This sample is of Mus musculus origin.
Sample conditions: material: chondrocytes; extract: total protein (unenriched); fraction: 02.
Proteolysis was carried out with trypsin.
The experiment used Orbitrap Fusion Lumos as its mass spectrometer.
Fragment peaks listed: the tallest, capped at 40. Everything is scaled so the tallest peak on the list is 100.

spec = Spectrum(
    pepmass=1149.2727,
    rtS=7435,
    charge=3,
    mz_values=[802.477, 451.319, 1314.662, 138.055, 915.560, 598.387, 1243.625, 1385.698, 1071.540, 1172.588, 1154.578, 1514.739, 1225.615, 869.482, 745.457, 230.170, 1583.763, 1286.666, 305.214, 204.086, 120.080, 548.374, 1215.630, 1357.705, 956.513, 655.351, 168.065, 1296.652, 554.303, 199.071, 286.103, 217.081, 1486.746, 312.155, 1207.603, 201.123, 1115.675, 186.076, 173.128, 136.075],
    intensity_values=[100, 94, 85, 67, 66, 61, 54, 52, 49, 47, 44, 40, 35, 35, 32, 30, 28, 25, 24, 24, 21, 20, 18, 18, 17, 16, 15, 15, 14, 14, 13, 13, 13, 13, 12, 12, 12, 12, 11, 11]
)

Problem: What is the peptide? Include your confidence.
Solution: RTGPAATTLSDTAAAESLVDSSEVTVIGFFK(+304.21)
Confidence in the match: firm
Close rivals: n/a

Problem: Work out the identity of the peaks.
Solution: 120.080 = imm. F, 173.128 = int(LS-CO), 199.071 = int(DT-H2O), 201.123 = int(LS), 217.081 = int(DT), 305.214 = intact tag, 451.319 = y1+, 554.303 = b6+, 598.387 = y2+, 655.351 = b7+, 745.457 = y3+, 802.477 = y4+, 869.482 = b9+, 915.560 = y5+, 956.513 = b10+, 1071.540 = b11+, 1115.675 = y7+, 1154.578 = b12-H2O+, 1172.588 = b12+, 1215.630 = a13+, 1225.615 = b13-H2O+, 1243.625 = b13+, 1286.666 = a14+, 1296.652 = b14-H2O+, 1314.662 = b14+, 1357.705 = a15+, 1385.698 = b15+, 1486.746 = a16+, 1514.739 = b16+, 1583.763 = b17-H2O+

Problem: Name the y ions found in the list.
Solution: y1, y2, y3, y4, y5 and y7.

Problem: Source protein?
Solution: Protein disulfide-isomerase (P4hb, P09103), residues 134 to 164.

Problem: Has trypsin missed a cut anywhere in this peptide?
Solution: 1 left uncut: after R1.

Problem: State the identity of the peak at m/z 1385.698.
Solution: m/z 1385.698 = b15+; the first 15 residues (RTGPAATTLSDTAAA), charge 1+.